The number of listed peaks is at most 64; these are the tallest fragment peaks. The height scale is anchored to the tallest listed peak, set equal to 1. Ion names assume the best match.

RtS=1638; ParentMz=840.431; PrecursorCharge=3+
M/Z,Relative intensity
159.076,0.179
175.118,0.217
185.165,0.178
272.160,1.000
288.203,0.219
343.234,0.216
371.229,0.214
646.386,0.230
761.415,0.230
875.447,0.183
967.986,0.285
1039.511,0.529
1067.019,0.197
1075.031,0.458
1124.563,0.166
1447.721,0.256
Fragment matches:
y5: 646.386
y6: 761.415
y12: 1447.721
y20(2+): 1039.511
y21(2+): 1075.031
y22(2+): 1124.563
b2: 159.076
b3: 272.160
b4: 371.229
a4: 343.234
Match: TGLVAGSGGASTLNQMEALDTLREK
Match confidence: good, 90%
Modified residues: none | Formula: C104H179N31O39S | Monoisotopic mass: 2518.2697 Da | Intensity explained: 73% | Backbone bonds with an ion: 7 of 24 | Precursor neutral mass: 2518.271 Da

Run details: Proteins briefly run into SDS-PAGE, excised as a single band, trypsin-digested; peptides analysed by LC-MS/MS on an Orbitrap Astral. Cleavage enzyme: trypsin. Acquired on Orbitrap Astral.